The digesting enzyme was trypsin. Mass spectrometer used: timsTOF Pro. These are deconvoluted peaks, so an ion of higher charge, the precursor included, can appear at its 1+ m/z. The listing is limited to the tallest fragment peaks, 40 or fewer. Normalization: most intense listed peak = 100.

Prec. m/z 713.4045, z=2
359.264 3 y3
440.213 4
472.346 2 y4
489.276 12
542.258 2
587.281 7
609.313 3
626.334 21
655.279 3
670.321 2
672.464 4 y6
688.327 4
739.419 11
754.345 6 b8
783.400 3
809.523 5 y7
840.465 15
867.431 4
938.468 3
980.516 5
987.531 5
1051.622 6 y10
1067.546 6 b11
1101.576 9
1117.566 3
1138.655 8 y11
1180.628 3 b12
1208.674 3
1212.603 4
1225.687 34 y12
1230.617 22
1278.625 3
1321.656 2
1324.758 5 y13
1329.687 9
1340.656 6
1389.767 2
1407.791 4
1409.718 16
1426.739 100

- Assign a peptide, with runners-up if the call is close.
  TVSSGGQHTVLLVK (confident, 99%)